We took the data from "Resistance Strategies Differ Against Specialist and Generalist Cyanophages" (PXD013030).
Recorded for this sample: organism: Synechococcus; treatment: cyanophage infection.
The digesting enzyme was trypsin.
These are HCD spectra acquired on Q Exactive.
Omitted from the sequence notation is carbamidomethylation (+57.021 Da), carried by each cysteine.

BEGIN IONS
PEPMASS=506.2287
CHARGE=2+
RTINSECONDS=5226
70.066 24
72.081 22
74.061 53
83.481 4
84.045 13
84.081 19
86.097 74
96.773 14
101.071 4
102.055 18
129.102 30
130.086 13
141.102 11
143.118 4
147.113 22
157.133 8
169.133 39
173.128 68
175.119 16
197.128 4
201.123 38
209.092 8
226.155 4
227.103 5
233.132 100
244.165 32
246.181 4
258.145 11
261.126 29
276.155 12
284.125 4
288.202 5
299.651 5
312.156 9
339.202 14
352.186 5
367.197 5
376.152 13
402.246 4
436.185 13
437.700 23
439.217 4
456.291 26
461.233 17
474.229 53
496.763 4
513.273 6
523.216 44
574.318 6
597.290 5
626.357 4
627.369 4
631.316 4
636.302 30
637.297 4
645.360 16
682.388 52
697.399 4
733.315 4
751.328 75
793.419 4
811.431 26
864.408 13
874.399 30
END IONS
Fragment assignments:
147.113 y1
276.155 y2
436.185 y3
523.216 y4
636.302 y5
751.328 y6
864.408 y7
261.126 b2
376.152 b3
129.102 y1-H2O
130.086 y1-NH3
258.145 y2-H2O
733.315 y6-H2O
197.128 b2-CH4SO
312.156 b3-CH4SO
233.132 a2
474.229 precursor-CH4SO^2
84.045 imm. E-H2O
84.081 imm. K-NH3
86.097 imm. L/I
102.055 imm. E
Peptide call: M[+15.9949]LDLSCEK (99%)
Formula: C40H70N10O16S2 | Mass error: +1.6 ppm | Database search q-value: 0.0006 | Stretches of unproven order: none